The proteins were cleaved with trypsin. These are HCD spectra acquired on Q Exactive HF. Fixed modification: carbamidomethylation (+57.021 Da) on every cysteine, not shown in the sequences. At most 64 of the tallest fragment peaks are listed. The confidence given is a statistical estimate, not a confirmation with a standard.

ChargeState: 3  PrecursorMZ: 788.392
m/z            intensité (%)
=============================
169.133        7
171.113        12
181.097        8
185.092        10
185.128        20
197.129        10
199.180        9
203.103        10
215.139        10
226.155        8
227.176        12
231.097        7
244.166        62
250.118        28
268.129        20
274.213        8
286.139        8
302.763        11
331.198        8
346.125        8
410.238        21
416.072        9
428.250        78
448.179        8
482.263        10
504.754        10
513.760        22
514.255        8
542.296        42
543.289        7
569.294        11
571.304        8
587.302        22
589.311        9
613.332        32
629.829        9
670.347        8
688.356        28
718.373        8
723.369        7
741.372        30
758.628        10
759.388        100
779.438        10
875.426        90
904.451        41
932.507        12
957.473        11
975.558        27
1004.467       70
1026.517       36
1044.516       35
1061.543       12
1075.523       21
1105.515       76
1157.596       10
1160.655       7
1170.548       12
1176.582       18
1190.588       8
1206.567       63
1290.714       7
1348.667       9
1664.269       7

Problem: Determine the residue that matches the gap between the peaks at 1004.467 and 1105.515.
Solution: Observed difference: 101.048. Matching residue: threonine (T). Residue mass: 101.048.

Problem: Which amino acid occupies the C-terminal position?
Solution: That is lysine (K).

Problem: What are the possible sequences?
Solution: KDETITAPTSLTTEDFANPSPK
ID confidence: 0.99

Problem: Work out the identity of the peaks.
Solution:
185.092: int PS
197.129: int TI-H2O
203.103: int TT
215.139: int TI
226.155: y2-H2O
231.097: int ET
244.166: y2
268.129: int PTS-H2O
286.139: int PTS
331.198: y3
346.125: int DET
410.238: y4-H2O
428.250: y4
448.179: int DFAN
513.760: b10-H2O++
514.255: b10-NH3++
542.296: y5
569.294: b5-H2O
587.302: b5
613.332: y6
629.829: b12++
670.347: b6-H2O
688.356: b6
741.372: b7-H2O
759.388: b7
875.426: y8
1004.467: y9
1026.517: b10-H2O
1044.516: b10
1105.515: y10
1157.596: b11
1206.567: y11

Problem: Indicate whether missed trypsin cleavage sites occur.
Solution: 1 missed: after K1.

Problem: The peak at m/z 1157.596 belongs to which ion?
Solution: m/z 1157.596 = b11; the first 11 residues (KDETITAPTSL), charge 1+.